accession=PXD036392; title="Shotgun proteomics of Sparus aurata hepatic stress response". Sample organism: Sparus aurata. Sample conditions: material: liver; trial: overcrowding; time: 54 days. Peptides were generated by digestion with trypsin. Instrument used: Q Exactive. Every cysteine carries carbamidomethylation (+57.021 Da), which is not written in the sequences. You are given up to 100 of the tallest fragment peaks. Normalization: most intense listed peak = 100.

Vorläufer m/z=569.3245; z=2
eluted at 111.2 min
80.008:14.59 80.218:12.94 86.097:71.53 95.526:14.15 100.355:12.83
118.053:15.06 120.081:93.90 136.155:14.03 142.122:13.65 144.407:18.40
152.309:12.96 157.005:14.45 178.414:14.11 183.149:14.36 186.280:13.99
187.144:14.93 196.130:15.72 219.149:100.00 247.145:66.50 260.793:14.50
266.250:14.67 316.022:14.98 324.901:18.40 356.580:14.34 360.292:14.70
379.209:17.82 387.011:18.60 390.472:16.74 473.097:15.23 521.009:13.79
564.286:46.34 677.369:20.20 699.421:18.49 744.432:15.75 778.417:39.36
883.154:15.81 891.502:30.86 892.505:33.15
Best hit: FVLTLANGRF (99%)
Modified residues: none; Formula: C54H84N14O13; Calculated mass: 1136.6342 Da; Precursor mass error: +0.2 ppm; Share of listed intensity explained: 55%; Bonds covered: 5 of 9; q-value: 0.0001; Organism: Sparus aurata; Measured neutral mass: 1136.634 Da
Peak identities:
- imm. L/I, 86.097
- imm. F, 120.081
- a2+, 219.149
- b2+, 247.145
- y3+, 379.209
- y5+, 564.286
- y6+, 677.369
- y7+, 778.417
- y8+, 891.502
- y8+ isotope, 892.505